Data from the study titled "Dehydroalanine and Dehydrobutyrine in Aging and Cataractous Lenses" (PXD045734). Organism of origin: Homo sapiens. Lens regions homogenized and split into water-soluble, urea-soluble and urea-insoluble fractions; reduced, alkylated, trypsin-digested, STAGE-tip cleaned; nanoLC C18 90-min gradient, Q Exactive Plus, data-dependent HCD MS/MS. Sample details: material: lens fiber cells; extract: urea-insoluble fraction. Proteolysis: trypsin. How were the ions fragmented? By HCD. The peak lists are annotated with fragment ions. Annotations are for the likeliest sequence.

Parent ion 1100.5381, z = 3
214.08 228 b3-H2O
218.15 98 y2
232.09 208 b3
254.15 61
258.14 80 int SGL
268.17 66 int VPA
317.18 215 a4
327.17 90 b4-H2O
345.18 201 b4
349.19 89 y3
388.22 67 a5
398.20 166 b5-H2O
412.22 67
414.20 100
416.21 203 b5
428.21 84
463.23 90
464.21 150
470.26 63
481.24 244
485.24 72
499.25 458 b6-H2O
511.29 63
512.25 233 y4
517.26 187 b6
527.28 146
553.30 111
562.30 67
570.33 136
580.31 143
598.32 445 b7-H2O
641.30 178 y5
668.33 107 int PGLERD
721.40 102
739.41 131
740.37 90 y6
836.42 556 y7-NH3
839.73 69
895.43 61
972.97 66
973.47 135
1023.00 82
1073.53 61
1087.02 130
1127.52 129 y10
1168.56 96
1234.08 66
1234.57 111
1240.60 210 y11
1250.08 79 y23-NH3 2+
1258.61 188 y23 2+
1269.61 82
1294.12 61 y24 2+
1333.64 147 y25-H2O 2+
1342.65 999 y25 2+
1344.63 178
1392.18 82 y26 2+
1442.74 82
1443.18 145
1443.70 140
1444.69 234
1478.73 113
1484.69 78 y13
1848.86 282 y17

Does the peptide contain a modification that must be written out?
Affirmative: carbamidomethylation on C25.

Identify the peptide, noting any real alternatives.
SSGLATVPAPGLERDHGAVEDLGGC[+57.0215]LVEYMAK - very strong, 99%